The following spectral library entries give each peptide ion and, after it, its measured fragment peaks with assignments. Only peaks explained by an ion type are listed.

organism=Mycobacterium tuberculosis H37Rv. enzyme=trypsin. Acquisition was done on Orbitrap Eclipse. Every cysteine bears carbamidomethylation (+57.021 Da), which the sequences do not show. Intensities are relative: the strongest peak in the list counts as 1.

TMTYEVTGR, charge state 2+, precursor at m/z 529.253
[
<mz>136.0760</mz><i>0.312</i> = immonium Y
<mz>158.0930</mz><i>0.172</i> = y1-NH3
<mz>175.1193</mz><i>0.691</i> = y1
<mz>205.1009</mz><i>0.472</i> = a2
<mz>232.1412</mz><i>0.681</i> = y2
<mz>415.2284</mz><i>0.424</i> = y4-NH3
<mz>432.2613</mz><i>0.235</i> = y4
<mz>561.3022</mz><i>0.356</i> = y5
<mz>724.3674</mz><i>0.428</i> = y6
<mz>825.4188</mz><i>1.000</i> = y7
]
Probability: 0.99

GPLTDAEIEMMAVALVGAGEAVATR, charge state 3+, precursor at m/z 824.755
[
<mz>127.0862</mz><i>0.086</i> = a2
<mz>157.1333</mz><i>0.094</i> = int(AL-CO)
<mz>175.1187</mz><i>0.110</i> = y1
<mz>183.1490</mz><i>0.156</i> = int(PL-CO)
<mz>185.1280</mz><i>0.068</i> = int(AL)
<mz>185.1645</mz><i>0.165</i> = int(LV-CO)
<mz>187.0711</mz><i>0.089</i> = int(DA)
<mz>201.0868</mz><i>0.112</i> = int(AE)
<mz>211.1438</mz><i>0.136</i> = int(PL)
<mz>213.1594</mz><i>0.079</i> = int(LV)
<mz>258.1083</mz><i>0.114</i> = int(AGE)
<mz>298.1032</mz><i>0.067</i> = int(DAE-H2O)
<mz>316.1142</mz><i>0.219</i> = int(DAE)
<mz>347.2043</mz><i>0.082</i> = y3
<mz>446.2726</mz><i>0.087</i> = y4
<mz>517.3104</mz><i>0.180</i> = y5
<mz>646.3542</mz><i>0.085</i> = y6
<mz>666.3091</mz><i>0.062</i> = b7-H2O
<mz>684.3229</mz><i>0.117</i> = b7
<mz>703.3745</mz><i>0.385</i> = y7
<mz>774.4121</mz><i>0.210</i> = y8
<mz>797.4044</mz><i>0.095</i> = b8
<mz>831.4337</mz><i>1.000</i> = y9
<mz>926.4485</mz><i>0.160</i> = b9
<mz>930.5013</mz><i>0.294</i> = y10
<mz>1043.5796</mz><i>0.087</i> = y11
<mz>1057.4878</mz><i>0.234</i> = b10
<mz>1114.6265</mz><i>0.097</i> = y12
<mz>1188.5341</mz><i>0.078</i> = b11
<mz>1189.5297</mz><i>0.094</i> = b11 isotope
<mz>1259.5692</mz><i>0.187</i> = b12
<mz>1260.5707</mz><i>0.269</i> = b12 isotope
]
Probability: 0.99